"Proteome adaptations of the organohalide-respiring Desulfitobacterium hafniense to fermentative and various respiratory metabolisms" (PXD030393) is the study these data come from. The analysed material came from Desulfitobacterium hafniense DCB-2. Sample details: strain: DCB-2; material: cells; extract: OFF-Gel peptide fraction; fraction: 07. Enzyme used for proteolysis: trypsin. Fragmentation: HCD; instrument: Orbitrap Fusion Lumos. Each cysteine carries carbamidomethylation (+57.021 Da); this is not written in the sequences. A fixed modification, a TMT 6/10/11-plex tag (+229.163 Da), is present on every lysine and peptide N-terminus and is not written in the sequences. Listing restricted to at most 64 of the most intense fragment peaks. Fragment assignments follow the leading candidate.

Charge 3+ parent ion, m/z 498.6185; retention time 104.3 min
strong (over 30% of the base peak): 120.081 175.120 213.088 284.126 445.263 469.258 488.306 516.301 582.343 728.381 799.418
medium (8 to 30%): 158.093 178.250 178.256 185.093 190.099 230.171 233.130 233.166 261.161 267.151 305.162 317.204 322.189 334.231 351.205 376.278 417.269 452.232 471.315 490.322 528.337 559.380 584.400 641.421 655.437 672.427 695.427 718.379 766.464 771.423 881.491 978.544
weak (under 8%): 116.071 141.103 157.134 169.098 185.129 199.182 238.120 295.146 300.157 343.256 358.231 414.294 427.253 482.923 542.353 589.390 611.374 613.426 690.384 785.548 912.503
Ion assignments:
y1 +R	175.120
y2 +F	322.189
y3 +F	469.258
y4 +L	582.343
y5 +I	695.427
y6 +A	766.464
y7 +D	881.491
y8 +P	978.544
b1 +S	317.204
b2 +Q	445.263
b3 +A	516.301
b5 +PD	728.381
b6 +A	799.418
b7 +I	912.503
y1-17	158.093
y2-17	305.162
y3-17	452.232
b2-18	427.253
a2	417.269
a3	488.306
a6	771.423
internal AP-28	141.103
internal AI-28	157.134
internal AP	169.098
internal PD-28	185.093
internal AI	185.129
internal PD	213.088
internal LF-28	233.166
internal LF	261.161
internal FF-28	267.151
internal APD	284.126
internal FF	295.146
internal DAI	300.157
F immonium	120.081
intact tag	230.171
Sequence: SQAPDAILFFR (high, 99%)
Molecular formula: C67[13C]4H109N16[15N]O18; Mass error: +6.4 ppm; Matched intensity: 79%; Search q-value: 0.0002; Protein match: DNA mismatch repair protein MutS (mutS, Q24X61); Taxon: Desulfitobacterium hafniense